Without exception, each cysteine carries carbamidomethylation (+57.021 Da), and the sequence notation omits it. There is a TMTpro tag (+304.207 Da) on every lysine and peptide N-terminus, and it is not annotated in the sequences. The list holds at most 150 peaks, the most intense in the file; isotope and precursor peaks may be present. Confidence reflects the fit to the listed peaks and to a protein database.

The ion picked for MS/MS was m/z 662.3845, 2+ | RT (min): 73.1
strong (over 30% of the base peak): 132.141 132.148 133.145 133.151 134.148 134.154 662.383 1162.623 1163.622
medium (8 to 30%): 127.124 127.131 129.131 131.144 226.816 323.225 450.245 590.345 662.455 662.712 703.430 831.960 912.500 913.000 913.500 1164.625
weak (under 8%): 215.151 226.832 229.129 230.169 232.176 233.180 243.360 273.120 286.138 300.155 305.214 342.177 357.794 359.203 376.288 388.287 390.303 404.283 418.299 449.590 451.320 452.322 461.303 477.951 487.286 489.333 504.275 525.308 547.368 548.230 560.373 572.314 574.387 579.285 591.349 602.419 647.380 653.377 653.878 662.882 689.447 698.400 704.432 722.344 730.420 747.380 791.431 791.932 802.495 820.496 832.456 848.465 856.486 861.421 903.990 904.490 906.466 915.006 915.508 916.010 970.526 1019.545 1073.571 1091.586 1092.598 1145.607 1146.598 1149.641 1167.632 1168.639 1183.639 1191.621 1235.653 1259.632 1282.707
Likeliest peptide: LALSMTIDR
Posterior probability: 90%
Modifications: only the fixed ones; Molecular formula: C51[13C]7H103N13[15N]2O17S; Calculated monoisotopic mass: 1322.7553 Da; Precursor error: -0.6 ppm; Matched intensity: 53%; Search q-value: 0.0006; Residues whose order the peaks leave open: T6-D8
Marked peaks: 127.124: reporter, 127.131: reporter, 129.131: reporter, 131.144: reporter, 132.141: reporter, 132.148: reporter, 133.145: reporter, 133.151: reporter, 134.148: reporter, 134.154: reporter, 273.120: y2-NH3, 305.214: intact tag, 390.303: a1, 418.299: b1, 489.333: b2, 504.275: y4, 602.419: b3, 653.377: precursor-H2O 2+, 653.878: precursor-H2O 2+ 13C, 662.383: precursor 2+, 662.882: precursor 2+ 13C, 689.447: b4, 722.344: y6, 820.496: b5, 906.466: y8, 1149.641: b8

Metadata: Protein digestion was performed with trypsin. Data were collected on Orbitrap Fusion Lumos.